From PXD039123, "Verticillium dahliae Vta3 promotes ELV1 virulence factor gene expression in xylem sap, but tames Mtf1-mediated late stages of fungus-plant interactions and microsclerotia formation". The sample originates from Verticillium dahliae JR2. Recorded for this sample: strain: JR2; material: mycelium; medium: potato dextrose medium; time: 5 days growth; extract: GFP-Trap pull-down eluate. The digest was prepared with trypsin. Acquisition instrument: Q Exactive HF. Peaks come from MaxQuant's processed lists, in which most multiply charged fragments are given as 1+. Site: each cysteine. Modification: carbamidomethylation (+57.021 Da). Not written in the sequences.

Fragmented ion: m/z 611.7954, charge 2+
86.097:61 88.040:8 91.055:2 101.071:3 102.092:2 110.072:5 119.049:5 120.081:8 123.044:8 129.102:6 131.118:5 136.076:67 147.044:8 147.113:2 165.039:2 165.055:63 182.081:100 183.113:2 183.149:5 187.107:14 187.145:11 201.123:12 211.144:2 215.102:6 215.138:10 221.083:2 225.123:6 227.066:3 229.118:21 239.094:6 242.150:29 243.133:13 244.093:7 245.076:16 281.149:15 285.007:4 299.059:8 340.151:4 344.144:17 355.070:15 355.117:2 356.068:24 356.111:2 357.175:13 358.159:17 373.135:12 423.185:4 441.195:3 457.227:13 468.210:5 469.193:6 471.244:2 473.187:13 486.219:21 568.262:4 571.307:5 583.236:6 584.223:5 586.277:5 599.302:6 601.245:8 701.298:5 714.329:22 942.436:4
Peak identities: immonium L/I = 86.097, immonium D = 88.040, immonium Q = 101.071, immonium Y = 136.076, y1 = 182.081, DV-CO internal = 187.107, LD-CO internal = 201.123, DV internal = 215.102, EL-CO internal = 215.138, b2-NH3 = 225.123, DE-H2O internal = 227.066, LD internal = 229.118, b2 = 242.150, EL internal = 243.133, QD internal = 244.093, DE internal = 245.076, y2 = 281.149, b3-NH3 = 340.151, DLD internal = 344.144, b3 = 357.175, DEL internal = 358.159, QDE internal = 373.135, LDLD internal = 457.227, b4-H2O = 468.210, b4-NH3 = 469.193, ELDL internal = 471.244, DELD internal = 473.187, b4 = 486.219, a5 = 571.307, b5 = 599.302, b6 = 714.329, b8 = 942.436
Suggested sequence: IQDELDLDVY
Probability correct: 99%
Lower-ranked matches: none found
PTMs: none
Formula: C54H83N11O21
Explained intensity: 70%
Taxon: Verticillium dahliae
Neutral mass: 1221.576 Da
Order not shown by the fragments: I1-Q2, L7-D8